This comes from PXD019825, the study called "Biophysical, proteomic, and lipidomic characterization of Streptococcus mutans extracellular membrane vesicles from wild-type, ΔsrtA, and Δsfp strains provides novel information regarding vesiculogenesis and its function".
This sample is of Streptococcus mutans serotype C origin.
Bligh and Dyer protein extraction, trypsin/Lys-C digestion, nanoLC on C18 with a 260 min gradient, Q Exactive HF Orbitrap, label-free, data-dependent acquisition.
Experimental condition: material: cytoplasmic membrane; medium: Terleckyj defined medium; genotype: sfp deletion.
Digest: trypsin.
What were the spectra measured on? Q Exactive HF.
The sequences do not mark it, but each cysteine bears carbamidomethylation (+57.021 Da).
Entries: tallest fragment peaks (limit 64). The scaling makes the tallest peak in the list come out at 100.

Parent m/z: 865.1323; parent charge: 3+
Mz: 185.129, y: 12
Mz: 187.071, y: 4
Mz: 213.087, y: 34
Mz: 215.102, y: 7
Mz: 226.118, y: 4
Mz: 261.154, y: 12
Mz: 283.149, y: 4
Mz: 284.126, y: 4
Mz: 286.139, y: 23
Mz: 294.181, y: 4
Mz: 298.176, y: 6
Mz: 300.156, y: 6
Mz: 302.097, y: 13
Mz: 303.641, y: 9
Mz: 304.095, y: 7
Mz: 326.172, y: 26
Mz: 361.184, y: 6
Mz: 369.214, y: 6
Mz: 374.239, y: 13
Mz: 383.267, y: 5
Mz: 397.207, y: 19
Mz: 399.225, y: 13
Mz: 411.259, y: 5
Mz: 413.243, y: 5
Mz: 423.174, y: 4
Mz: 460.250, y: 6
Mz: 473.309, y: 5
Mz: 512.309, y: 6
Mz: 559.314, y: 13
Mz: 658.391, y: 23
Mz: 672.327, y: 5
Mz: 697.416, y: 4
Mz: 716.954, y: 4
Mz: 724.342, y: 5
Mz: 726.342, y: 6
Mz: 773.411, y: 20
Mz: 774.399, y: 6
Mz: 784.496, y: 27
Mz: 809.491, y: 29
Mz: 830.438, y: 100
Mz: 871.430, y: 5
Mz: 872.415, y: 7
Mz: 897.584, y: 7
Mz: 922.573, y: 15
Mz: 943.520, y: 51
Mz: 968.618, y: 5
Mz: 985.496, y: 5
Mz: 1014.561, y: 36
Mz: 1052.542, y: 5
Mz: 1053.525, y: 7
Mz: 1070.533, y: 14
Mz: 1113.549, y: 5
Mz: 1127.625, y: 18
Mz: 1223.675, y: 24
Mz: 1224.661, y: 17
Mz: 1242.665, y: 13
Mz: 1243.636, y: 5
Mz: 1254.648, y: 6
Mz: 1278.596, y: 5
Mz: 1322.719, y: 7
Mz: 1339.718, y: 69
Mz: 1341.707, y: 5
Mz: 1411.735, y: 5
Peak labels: 361.184 -> y3; 460.250 -> y4; 559.314 -> y5; 658.391 -> y6; 773.411 -> y7; 830.438 -> y8; 943.520 -> y9; 1014.561 -> y10; 1127.625 -> y11; 1242.665 -> y12; 1339.718 -> y13; 215.102 -> b2; 286.139 -> b3; 399.225 -> b4; 512.309 -> b5; 1070.533 -> b12; 1254.648 -> b14; 1224.661 -> y12-18; 1322.719 -> y13-17; 1052.542 -> b12-18; 1053.525 -> b12-17; 185.129 -> internal AL; 187.071 -> internal DA; 213.087 -> internal PD; 300.156 -> internal DAL; 326.172 -> internal PDL; 397.207 -> internal LAPD
Ranking:
* VDALINTGSAGALAPDLAIGDVVVADR [0.99]
Share of listed intensity explained: 66%
Backbone bonds with an ion: 16 of 26
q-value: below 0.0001
Protein: adenosylhomocysteine nucleosidase (IGS65_000600, A0AAX1K3F0)
Residues: 68-94
Residues whose order the peaks leave open: V1-D2, N6-A12, L13-A14, A25-R27